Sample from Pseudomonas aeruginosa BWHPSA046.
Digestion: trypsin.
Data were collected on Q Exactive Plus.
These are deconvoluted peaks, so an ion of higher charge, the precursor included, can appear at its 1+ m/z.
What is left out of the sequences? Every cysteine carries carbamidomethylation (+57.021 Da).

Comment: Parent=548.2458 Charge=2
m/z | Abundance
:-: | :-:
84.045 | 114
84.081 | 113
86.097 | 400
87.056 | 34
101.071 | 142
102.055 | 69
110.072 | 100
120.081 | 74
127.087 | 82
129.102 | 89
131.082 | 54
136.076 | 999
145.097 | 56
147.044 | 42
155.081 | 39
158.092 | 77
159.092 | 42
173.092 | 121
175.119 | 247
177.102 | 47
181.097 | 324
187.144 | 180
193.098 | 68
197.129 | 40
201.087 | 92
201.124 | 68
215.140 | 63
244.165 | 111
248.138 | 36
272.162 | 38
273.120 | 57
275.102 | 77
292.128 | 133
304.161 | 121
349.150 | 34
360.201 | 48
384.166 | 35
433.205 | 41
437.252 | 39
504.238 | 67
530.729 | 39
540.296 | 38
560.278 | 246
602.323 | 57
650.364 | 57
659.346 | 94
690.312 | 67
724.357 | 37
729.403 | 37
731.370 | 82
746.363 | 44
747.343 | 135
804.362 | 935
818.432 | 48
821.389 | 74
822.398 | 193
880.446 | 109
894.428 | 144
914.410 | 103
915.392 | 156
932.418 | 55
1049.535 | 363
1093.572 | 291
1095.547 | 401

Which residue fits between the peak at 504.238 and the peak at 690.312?
Spacing 186.074 -> tryptophan (W), residue mass 186.079.

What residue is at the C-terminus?
Arginine (R).

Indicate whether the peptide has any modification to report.
No, there is none to report.

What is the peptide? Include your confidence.
YQGGWAEER [near certain, 99%]

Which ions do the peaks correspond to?
* 84.045 = immonium E-18
* 101.071 = immonium Q
* 102.055 = immonium E
* 136.076 = immonium Y
* 158.092 = y1-17
* 159.092 = immonium W
* 175.119 = y1
* 275.102 = b2-17
* 292.128 = b2
* 304.161 = y2
* 349.150 = b3
* 433.205 = y3
* 504.238 = y4
* 690.312 = y5
* 747.343 = y6
* 804.362 = y7
* 914.410 = y8-18
* 915.392 = y8-17
* 932.418 = y8

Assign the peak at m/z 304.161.
The m/z 304.161 peak is y2, meaning the last 2 residues (ER), charge 1+.

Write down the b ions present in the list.
b2 and b3.

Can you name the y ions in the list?
y1, y2, y3, y4, y5, y6, y7 and y8.